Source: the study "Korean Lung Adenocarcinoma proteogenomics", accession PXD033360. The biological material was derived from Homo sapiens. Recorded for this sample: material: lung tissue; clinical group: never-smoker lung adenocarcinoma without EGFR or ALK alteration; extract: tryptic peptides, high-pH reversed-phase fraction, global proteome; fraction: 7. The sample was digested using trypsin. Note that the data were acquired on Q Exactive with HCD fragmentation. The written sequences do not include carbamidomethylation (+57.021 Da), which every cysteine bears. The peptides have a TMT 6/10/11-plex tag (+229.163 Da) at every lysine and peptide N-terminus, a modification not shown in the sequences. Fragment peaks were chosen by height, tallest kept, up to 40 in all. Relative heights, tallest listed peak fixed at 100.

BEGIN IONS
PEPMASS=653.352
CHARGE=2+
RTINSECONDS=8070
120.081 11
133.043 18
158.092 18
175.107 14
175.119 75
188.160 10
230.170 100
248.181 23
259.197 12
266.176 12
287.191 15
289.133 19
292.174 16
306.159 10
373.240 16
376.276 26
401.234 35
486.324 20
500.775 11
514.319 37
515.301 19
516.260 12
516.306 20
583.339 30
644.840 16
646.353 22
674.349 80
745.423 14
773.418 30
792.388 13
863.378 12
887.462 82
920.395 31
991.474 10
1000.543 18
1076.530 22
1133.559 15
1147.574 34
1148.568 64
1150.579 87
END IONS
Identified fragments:
- 133.04: immonium C(cam)
- 158.09: y1-17
- 175.12: y1
- 230.17: tag ion
- 259.20: a1
- 287.19: b1
- 289.13: y2-17
- 306.16: y2
- 373.24: a2
- 401.23: b2
- 486.32: a3
- 514.32: b3
- 516.26: y4-17
- 644.84: parent-17^2
- 646.35: a4
- 674.35: b4
- 745.42: a5
- 773.42: b5
- 792.39: y6
- 887.46: b6
- 1000.54: b7
Putative peptide: GNLCVNLMR (very high)
Modified residues: only the fixed ones | Formula: C51[13C]4H97N16[15N]O15S2 | Theoretical neutral mass: 1304.6896 Da | Cleavages seen: 8 of 8 | Species: Homo sapiens | Residues whose order the peaks leave open: none